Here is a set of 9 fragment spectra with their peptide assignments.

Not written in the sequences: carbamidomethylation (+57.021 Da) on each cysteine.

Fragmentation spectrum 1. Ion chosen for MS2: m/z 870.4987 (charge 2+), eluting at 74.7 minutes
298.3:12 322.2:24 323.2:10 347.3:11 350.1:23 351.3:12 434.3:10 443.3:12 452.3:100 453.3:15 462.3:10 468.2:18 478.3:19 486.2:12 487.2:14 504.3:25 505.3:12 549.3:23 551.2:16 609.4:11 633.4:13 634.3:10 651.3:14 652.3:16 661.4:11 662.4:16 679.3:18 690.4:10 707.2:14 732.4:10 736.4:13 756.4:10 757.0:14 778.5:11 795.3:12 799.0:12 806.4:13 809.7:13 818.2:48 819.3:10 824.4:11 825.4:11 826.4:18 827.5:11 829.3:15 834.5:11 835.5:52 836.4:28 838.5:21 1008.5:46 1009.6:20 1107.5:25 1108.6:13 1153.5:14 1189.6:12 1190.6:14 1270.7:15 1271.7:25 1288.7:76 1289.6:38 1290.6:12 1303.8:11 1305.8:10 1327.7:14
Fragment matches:
452.3	y4
551.2	y5 +V
679.3	y6 +Q
778.5	y7 +V
1008.5	y9 +ET
1107.5	y10 +V
1303.8	y12 +PV
652.3	y12++
633.4	b6
732.4	b7 +V
1288.7	b12
661.4	y6-H2O
1271.7	b12-NH3
1189.6	b11 or y11-NH3
453.3	y4 M+1
1009.6	y9 M+1
1108.6	y10 M+1
1289.6	b12 M+1
Candidate: K[Label:13C(6)15N(2)]ENGPVVETVQVPLSK[Label:13C(6)15N(2)], high
Modified residues: a heavy SILAC label on K1 and a heavy SILAC label on K16; Elemental formula: C64[13C]12H130N16[15N]4O25; Calculated monoisotopic mass: 1738.9800 Da; Intensity explained: 40%; From protein: Polyribonucleotide nucleotidyltransferase 1, mitochondrial (PNPT1, Q8TCS8)

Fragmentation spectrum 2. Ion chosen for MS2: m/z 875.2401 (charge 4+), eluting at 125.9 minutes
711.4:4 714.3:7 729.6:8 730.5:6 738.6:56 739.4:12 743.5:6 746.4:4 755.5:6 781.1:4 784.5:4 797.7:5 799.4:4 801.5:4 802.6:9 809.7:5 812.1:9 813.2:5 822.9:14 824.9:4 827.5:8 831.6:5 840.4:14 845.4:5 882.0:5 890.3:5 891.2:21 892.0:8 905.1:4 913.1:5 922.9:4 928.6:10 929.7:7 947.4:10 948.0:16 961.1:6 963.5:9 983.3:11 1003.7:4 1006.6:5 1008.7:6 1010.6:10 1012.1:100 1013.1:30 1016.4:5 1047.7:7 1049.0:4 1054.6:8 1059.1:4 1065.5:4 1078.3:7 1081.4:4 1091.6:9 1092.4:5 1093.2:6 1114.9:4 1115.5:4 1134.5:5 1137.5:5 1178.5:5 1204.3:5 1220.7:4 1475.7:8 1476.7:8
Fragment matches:
714.3	y6
827.5	y7 +I
928.6	y8 +T
1091.6	y9 +Y
1220.7	y10 +E
1475.7	y13 +PGT
738.6	y13++
812.1	b15++
947.4	b18++ +TGL
1012.1	b19++ +E
983.3	b27+++
891.2	b17++ or b25+++
929.7	y8 M+1
1092.4	y9 M+1
1476.7	y13 M+1
Candidate: EVVPR[Label:13C(6)15N(4)]PR[Label:13C(6)15N(4)]PGVTEATITGLEPGTEYTIYVIALK[Label:13C(6)15N(2)], high
Modified residues: a heavy SILAC label on R5, a heavy SILAC label on R7 and a heavy SILAC label on K32; Elemental formula: C140[13C]18H257N29[15N]10O48; Calculated monoisotopic mass: 3496.9176 Da; Intensity explained: 46%; From protein: Fibronectin (FN1, P02751)

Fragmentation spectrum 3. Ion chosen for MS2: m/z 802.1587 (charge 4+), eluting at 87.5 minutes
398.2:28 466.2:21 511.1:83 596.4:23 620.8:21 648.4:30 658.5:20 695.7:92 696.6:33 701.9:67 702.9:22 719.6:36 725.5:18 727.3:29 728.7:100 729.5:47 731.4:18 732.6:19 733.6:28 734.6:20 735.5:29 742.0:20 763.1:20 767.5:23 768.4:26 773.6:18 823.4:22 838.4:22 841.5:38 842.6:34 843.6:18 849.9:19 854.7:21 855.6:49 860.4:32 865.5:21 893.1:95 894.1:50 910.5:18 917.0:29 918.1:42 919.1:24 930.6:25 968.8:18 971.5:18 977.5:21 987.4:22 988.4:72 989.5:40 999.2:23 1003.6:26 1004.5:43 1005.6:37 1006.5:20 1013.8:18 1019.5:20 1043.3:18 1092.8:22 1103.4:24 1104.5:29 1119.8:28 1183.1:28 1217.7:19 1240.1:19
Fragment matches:
728.7	y6
841.5	y7 +I
1004.5	y8 +Y
1217.7	y10 +NV
860.4	y14++
917.0	y15++ +N
1119.8	y18++ +LEY
855.6	y21+++ +GHK[Label:2H(4)]
701.9	b18+++
1183.1	b20++ +VY
1240.1	b21++ +I
735.5	b13-H2O++
729.5	y6 M+1
Candidate: EDGNILGHK[Label:2H(4)]LEYNYNSHNVYIMADK[Label:2H(4)]QK[Label:2H(4)], very high
Modified residues: a SILAC label on K9, a SILAC label on K25 and a SILAC label on K27; Elemental formula: C140H201[2H]12N39O45S; Calculated monoisotopic mass: 3204.6052 Da; Intensity explained: 26%; From protein: Green fluorescent protein (GFP, P42212)

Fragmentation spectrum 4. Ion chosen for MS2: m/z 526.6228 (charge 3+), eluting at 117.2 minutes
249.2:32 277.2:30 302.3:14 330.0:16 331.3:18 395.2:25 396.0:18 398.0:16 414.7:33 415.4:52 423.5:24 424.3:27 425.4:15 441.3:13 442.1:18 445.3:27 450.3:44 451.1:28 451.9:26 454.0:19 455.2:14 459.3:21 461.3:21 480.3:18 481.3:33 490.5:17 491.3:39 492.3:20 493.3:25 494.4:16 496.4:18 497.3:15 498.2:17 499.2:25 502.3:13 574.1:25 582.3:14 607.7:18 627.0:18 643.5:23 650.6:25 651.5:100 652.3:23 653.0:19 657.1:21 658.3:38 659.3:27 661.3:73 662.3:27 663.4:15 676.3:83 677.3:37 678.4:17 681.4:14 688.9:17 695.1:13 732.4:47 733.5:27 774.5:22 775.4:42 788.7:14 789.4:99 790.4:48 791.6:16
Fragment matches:
302.3	y2 +M[Oxidation]K[Label:13C(6)15N(2)]
415.4	y3 +L
661.3	y5 +FV
732.4	y6 +A
607.7	y11++
651.5	y12++ +S
277.2	b2 +LY
461.3	b4 +SP
676.3	b6 +SQ
459.3	b9++ +IGA
582.3	b11++ +FV
658.3	b6-H2O
414.7	b8-H2O++
450.3	b9-H2O++
249.2	a2
395.2	y7++ or b7++
789.4	y7 or b7
662.3	y5 M+1
677.3	b6 M+1
733.5	y6 M+1
Candidate: LYSPSQIGAFVLM[Oxidation]K[Label:13C(6)15N(2)], very high
Modified residues: oxidation on M13 and a heavy SILAC label on K14; Elemental formula: C67[13C]6H116N14[15N]2O20S; Calculated monoisotopic mass: 1576.8415 Da; Intensity explained: 47%; From protein: Stress-70 protein, mitochondrial (HSPA9, P38646)

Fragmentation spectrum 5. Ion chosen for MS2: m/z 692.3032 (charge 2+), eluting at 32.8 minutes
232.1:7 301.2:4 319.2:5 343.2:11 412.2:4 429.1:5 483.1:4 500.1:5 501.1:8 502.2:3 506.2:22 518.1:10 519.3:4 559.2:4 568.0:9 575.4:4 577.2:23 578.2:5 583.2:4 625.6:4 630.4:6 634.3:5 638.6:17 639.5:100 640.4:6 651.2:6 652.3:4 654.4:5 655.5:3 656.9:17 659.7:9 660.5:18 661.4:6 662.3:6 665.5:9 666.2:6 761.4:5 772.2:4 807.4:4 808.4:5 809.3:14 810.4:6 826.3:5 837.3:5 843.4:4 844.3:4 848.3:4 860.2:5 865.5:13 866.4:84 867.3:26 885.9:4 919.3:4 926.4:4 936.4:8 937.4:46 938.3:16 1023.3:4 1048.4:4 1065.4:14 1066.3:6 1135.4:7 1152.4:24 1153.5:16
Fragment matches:
343.2	y3 +GTR[Label:13C(6)15N(4)]
506.2	y4 +Y
577.2	y5 +A
809.3	y7 +MT
866.4	y8 +G
937.4	y9 +A
1065.4	y10 +Q
1152.4	y11 +S
232.1	b2 +CA
518.1	b5 +SQA
559.2	y5-H2O
848.3	y8-H2O
919.3	y9-H2O
1048.4	y10-NH3
1135.4	y11-NH3
301.2	b3-H2O
429.1	b4-H2O
500.1	b5-H2O
501.1	b5-NH3
860.2	b9-H2O
1023.3	b10-H2O
502.2	b5-NH3 M+1
519.3	b5 M+1
578.2	y5 M+1
810.4	y7 M+1
867.3	y8 M+1
938.3	y9 M+1
1066.3	y10 M+1
1153.5	y11 M+1
Candidate: CASQAGMTAYGTR[Label:13C(6)15N(4)], very high
Modified residues: a heavy SILAC label on R13; Elemental formula: C48[13C]6H88N14[15N]4O20S2; Calculated monoisotopic mass: 1382.5946 Da; Intensity explained: 55%; From protein: Calponin-3 (CNN3, Q15417)

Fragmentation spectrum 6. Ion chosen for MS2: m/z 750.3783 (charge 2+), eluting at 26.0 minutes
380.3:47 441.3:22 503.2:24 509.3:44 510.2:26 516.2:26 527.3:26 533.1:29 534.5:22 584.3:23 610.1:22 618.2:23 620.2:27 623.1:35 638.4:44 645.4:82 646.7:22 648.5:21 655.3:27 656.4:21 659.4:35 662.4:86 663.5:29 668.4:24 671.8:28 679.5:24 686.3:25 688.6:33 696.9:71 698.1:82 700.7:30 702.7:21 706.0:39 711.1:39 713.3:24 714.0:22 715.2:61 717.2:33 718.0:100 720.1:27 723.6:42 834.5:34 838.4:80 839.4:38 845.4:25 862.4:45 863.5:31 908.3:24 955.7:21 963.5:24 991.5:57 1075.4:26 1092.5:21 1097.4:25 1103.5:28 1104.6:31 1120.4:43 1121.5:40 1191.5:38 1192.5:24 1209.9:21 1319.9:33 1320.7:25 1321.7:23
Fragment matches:
380.3	y3 +AQR[Label:13C(6)]
509.3	y4 +E
638.4	y5 +E
838.4	y7 +AE
662.4	b5
862.4	b7 +AE
991.5	b8 +E
1120.4	b9 +E
1191.5	b10 +A
645.4	b5-NH3
845.4	b7-NH3
1103.5	b9-NH3
963.5	a8
1092.5	a9
663.5	b5 M+1
839.4	y7 M+1
863.5	b7 M+1
Candidate: R[Label:13C(6)]QLEEAEEEAQR[Label:13C(6)], very high
Modified residues: a heavy SILAC label on R1 and a heavy SILAC label on R12; Elemental formula: C47[13C]12H98N20O25; Calculated monoisotopic mass: 1498.7415 Da; Intensity explained: 34%; From protein: Myosin-9 (MYH9, P35579)

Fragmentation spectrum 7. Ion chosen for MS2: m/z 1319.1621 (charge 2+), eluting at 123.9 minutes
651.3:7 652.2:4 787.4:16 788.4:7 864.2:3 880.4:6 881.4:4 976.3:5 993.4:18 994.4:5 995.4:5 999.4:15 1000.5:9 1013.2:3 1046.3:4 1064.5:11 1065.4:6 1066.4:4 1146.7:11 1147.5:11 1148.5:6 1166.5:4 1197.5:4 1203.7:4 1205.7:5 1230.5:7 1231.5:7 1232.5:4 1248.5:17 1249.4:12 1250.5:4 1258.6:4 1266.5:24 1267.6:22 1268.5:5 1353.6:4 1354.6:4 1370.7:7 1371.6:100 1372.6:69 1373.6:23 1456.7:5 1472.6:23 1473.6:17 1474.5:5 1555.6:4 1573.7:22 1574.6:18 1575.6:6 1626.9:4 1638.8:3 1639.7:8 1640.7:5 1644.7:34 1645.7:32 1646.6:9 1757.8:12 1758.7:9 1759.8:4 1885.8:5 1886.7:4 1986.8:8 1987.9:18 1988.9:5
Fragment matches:
999.4	y9
1146.7	y10 +F
1371.6	y12 +PQ
1472.6	y13 +T
1573.7	y14 +T
1644.7	y15 +A
1757.8	y16 +I
1885.8	y17 +Q
1986.8	y18 +T
651.3	b6
880.4	b8 +TQ
993.4	b9 +I
1064.5	b10 +A
1266.5	b12 +TT
1638.8	b15 +PQF
1353.6	y12-H2O
1354.6	y12-NH3
1555.6	y14-H2O
1626.9	y15-H2O
976.3	b9-NH3
1046.3	b10-H2O
1248.5	b12-H2O
787.4	y7 or y14++
881.4	b8 M+1
994.4	b9 M+1
1000.5	y9 M+1
1065.4	b10 M+1
1249.4	b12-H2O M+1
1267.6	b12 M+1
1372.6	y12 M+1
1574.6	y14 M+1
1645.7	y15 M+1
1758.7	y16 M+1
1886.7	y17 M+1
Candidate: GHNGWVTQIATTPQFPDMILSASR[Label:13C(6)15N(4)], high
Modified residues: a heavy SILAC label on R24; Elemental formula: C110[13C]6H179N29[15N]4O35S; Calculated monoisotopic mass: 2636.3045 Da; Intensity explained: 73%; From protein: Small ribosomal subunit protein RACK1 (RACK1, P63244)

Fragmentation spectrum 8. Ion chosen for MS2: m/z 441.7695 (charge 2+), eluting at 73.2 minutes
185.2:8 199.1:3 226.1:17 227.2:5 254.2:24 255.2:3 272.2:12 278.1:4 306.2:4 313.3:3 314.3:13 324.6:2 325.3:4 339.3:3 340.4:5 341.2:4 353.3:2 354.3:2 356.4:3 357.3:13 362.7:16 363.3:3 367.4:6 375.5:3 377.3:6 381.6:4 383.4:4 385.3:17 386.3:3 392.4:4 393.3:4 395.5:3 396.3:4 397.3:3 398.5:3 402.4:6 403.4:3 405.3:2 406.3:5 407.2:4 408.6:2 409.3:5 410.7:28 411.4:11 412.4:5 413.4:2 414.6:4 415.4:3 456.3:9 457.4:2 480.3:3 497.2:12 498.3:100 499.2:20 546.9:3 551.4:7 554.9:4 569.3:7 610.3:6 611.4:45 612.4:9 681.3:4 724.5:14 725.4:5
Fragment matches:
185.2	y1 +R[Label:13C(6)15N(4)]
314.3	y2 +E
498.3	y4 +AL
611.4	y5 +L
724.5	y6 +L
362.7	y6++
272.2	b3 +GTL
385.3	b4 +L
456.3	b5 +A
569.3	b6 +L
480.3	y4-H2O
254.2	b3-H2O
551.4	b6-H2O
386.3	b4 M+1
457.4	b5 M+1
499.2	y4 M+1
612.4	y5 M+1
725.4	y6 M+1
Candidate: GTLLALER[Label:13C(6)15N(4)], very high
Modified residues: a heavy SILAC label on R8; Elemental formula: C32[13C]6H69N7[15N]4O12; Calculated monoisotopic mass: 881.5210 Da; Intensity explained: 57%; From protein: Thrombospondin-1 (THBS1, P07996)

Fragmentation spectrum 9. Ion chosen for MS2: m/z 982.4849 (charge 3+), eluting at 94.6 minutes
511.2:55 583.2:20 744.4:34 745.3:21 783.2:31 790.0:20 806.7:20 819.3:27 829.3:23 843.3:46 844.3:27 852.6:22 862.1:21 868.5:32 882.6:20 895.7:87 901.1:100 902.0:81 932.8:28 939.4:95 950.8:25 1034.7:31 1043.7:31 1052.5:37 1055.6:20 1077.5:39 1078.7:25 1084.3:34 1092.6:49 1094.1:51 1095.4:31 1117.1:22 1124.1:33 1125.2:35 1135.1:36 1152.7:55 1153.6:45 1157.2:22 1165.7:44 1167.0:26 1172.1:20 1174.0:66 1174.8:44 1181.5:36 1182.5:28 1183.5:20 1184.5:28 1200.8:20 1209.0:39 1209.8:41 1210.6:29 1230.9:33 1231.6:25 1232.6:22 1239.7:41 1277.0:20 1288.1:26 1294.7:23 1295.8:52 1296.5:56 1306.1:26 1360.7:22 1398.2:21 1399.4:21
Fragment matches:
843.3	y7
1181.5	y10 +SHN
1295.8	y11 +N
868.5	y14++ +YNY
932.8	y15++ +E
1055.6	y17++ +K[Label:2H(4)]L
1124.1	y18++ +H
1152.7	y19++ +G
1209.0	y20++ +L
806.7	y20+++
901.1	y23+++ +GNI
1239.7	b21++
1398.2	b24++ +MAD
819.3	b8-NH3
744.4	y6 or b13++
844.3	y7 M+1
1182.5	y10 M+1
Candidate: EDGNILGHK[Label:2H(4)]LEYNYNSHNVYIMADK[Label:2H(4)], very high
Modified residues: a SILAC label on K9 and a SILAC label on K25; Elemental formula: C129H185[2H]8N35O42S; Calculated monoisotopic mass: 2944.4265 Da; Intensity explained: 28%; From protein: Green fluorescent protein (GFP, P42212)

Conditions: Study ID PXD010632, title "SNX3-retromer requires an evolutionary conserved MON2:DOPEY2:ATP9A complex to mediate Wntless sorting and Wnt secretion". The sample was sourced from Homo sapiens. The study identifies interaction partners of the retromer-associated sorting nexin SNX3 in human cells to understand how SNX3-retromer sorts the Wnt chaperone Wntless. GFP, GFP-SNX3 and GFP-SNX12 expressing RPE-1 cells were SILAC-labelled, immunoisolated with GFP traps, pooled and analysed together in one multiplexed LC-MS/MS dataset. Conditions of this sample: strain: RPE-1; material: cell lysate; extract: GFP nanotrap immunoprecipitation; silac channels: GFP (light), GFP-SNX3 (medium), GFP-SNX12 (heavy). Digested with trypsin. Instrument and fragmentation method: LTQ Orbitrap Velos, CID. The fragment scans are low resolution (about ±0.5 m/z).